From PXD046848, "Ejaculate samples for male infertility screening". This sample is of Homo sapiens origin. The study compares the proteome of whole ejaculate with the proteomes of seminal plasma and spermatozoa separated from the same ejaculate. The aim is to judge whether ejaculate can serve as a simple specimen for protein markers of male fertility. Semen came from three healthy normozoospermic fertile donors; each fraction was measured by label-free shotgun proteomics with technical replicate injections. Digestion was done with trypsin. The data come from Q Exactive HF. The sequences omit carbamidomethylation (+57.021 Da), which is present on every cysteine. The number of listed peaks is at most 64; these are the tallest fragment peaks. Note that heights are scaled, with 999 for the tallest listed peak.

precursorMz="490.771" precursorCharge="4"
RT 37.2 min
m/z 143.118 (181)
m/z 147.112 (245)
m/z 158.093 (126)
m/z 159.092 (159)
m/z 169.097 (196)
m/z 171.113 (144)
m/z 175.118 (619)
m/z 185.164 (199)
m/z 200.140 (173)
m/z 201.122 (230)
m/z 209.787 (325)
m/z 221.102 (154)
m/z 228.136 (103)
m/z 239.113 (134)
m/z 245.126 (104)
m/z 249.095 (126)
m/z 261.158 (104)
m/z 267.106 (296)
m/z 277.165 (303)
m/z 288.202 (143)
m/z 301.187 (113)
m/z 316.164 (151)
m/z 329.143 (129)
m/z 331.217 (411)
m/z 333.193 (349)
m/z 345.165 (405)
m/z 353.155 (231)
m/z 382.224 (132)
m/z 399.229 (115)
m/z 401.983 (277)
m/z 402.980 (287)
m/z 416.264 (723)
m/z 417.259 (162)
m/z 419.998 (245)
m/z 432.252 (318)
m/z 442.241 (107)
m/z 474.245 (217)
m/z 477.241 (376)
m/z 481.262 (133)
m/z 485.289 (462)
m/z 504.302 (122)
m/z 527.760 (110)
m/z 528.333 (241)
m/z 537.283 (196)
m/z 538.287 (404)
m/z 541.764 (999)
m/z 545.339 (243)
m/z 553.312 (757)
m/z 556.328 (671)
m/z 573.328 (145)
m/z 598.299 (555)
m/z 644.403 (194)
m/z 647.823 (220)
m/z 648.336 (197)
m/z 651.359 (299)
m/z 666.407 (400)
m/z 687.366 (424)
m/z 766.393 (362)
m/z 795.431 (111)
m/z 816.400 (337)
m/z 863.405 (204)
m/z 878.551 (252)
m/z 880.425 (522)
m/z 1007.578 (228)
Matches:
1) TKTPGAMEHELVLHQLR | fairly confident
Modifications: none
Molecular formula: C85H142N26O25S
Calculated monoisotopic mass: 1959.0360 Da
Explained intensity: 27%
Backbone bonds with an ion: 9 of 16
Peptide ends: one end was not made by the enzyme
Stretches of unproven order: T1-E8
Identified fragments: 553.312 is y4, 416.264 is y3, 175.118 is y1, 598.299 is b11++, 666.407 is y5, 816.400 is b8, 277.165 is y4++, 878.551 is y7, 647.823 is b12++, 288.202 is y2, 382.224 is y9+++, 158.093 is y1-NH3, 504.302 is y8++, 399.229 is y3-NH3